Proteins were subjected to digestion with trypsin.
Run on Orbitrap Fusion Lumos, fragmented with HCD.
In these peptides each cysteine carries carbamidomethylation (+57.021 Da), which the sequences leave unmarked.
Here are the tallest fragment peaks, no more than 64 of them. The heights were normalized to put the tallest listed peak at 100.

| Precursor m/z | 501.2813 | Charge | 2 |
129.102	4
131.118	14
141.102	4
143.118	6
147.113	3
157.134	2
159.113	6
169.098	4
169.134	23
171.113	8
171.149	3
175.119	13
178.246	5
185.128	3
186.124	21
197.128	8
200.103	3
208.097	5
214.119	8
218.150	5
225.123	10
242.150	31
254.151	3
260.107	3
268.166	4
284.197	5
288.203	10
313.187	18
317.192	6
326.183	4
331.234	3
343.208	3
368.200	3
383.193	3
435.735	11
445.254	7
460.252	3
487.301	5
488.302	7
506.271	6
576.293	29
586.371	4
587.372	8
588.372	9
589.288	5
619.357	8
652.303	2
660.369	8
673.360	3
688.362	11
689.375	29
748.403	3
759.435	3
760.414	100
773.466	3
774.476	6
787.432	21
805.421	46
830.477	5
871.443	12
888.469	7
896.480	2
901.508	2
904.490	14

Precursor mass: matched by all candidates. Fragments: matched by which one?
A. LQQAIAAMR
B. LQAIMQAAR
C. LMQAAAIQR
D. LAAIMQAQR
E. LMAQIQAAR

B
Matched b and y ions per candidate: 4 for A, 9 for B, 3 for C, 3 for D and 4 for E.

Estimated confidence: high, 99%
Peak assignments:
ion	m/z
internal AI-CO	157.134
y1	175.119
internal AI	185.128
internal QA	200.103
b2-NH3	225.123
b2	242.150
internal MQ	260.107
b3	313.187
y3	317.192
y4	445.254
y5	576.293
y6	689.375
y7	760.414
y8-NH3	871.443
y8	888.469